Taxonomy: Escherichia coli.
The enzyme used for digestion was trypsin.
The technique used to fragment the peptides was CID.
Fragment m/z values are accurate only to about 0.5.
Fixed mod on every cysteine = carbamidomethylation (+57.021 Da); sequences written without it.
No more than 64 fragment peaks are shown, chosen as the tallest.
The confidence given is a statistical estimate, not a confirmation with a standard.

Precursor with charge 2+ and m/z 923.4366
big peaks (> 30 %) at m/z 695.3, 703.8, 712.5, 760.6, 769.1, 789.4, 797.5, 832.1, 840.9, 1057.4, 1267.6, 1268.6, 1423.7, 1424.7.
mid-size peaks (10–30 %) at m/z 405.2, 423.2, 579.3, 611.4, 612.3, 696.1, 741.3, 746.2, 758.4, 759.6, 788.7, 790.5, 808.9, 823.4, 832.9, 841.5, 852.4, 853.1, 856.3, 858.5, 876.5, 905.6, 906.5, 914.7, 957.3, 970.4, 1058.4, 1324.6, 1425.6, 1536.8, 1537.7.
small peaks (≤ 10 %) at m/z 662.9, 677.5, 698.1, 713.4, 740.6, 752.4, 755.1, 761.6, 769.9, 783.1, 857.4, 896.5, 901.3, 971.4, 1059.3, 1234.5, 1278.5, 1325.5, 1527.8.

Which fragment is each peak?
y_4 423.2
y_6 579.3
y_8 789.4
y_9 876.5
y_12 1234.5
b_4 612.3
b_5 741.3
b_6 856.3
b_7 970.4
b_8 1057.4
b_10 1267.6
b_11 1324.6
b_11++ 662.9
b_12 1423.7
b_12++ 712.5
b_13 1536.8
b_13++ 769.1
b_14++ 797.5
b_15++ 840.9
y_4-H2O 405.2
y_9-H2O 858.5
p-H2O++ 914.7
y_8 M+1 790.5
b_6 M+1 857.4
b_7 M+1 971.4
b_8 M+1 1058.4
b_10 M+1 1268.6
b_11 M+1 1325.5
b_12 M+1 1424.7
b_13 M+1 1537.7

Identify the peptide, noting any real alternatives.
YRYEEDNSPLGVIGSF
Chance of being right: 0.99
Other candidates: none close

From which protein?
Outer membrane protein X (ompX, P0A919), residues 51 to 66.

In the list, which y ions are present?
y4, y6, y8, y9 and y12.

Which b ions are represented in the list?
b4, b5, b6, b7, b8, b10, b11, b12, b13, b14 and b15.